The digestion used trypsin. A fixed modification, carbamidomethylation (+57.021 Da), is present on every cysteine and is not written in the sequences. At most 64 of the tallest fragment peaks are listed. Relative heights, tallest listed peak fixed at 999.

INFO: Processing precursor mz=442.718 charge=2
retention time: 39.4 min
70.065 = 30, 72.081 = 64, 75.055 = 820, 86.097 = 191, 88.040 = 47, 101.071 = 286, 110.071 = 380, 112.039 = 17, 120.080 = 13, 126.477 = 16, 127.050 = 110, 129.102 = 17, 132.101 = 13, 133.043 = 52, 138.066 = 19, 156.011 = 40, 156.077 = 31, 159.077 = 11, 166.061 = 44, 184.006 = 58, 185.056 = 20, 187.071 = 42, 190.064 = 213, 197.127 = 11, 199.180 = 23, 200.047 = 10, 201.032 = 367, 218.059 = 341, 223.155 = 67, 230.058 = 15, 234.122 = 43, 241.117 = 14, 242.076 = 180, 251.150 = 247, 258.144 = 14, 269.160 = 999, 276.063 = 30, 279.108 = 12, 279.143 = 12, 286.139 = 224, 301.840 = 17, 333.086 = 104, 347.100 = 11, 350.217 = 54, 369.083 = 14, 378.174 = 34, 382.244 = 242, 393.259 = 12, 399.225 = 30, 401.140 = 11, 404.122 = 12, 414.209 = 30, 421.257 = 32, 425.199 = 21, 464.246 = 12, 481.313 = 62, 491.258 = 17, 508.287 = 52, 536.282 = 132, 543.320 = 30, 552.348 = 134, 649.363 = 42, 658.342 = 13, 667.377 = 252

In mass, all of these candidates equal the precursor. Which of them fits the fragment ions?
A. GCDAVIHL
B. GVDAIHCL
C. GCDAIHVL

Answer: A
b and y ions with a match: 10 for A, 2 for B and 8 for C.

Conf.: secure
Peaks accounted for:
| m/z | ion |
|---|---|
| 132.101 | y1 |
| 269.160 | y2 |
| 382.244 | y3 |
| 481.313 | y4 |
| 552.348 | y5 |
| 667.377 | y6 |
| 414.209 | y7++ |
| 218.059 | b2 |
| 333.086 | b3 |
| 404.122 | b4 |
| 251.150 | y2-H2O |
| 649.363 | y6-H2O |
| 200.047 | b2-H2O |
| 190.064 | a2 |
| 159.077 | int(DA-CO) |
| 187.071 | int(DA) |
| 276.063 | int(CD) |
| 286.139 | int(DAV) |
| 347.100 | int(CDA) |
| 350.217 | int(VIH) |
| 399.225 | int(DAVI) |
| 421.257 | int(AVIH) |
| 72.081 | immonium V |
| 86.097 | immonium L/I |
| 88.040 | immonium D |
| 110.071 | immonium H |
| 133.043 | immonium C(cam) |